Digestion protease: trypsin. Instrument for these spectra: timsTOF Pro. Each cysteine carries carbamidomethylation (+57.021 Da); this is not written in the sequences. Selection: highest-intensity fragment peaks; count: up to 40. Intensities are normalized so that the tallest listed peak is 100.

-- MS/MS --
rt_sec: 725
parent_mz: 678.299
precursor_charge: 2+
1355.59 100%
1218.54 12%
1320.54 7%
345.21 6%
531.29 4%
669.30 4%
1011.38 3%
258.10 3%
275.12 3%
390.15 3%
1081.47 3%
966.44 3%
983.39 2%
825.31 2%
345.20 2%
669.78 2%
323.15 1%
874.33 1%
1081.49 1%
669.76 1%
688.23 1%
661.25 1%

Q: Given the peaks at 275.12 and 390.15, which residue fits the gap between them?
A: The gap amounts to 115.03; the matching residue is aspartate (D) at residue mass 115.03.

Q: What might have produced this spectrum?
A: HHDGFCAWPTK (prob. 0.99)

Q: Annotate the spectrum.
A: 275.12 -> b2; 345.21 -> y3; 390.15 -> b3; 531.29 -> y4; 669.78 -> precursor-NH3(2+); 825.31 -> b7; 966.44 -> y8; 983.39 -> a8; 1011.38 -> b8; 1081.49 -> y9; 1218.54 -> y10; 1355.59 -> precursor

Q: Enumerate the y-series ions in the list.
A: y3, y4, y8, y9 and y10.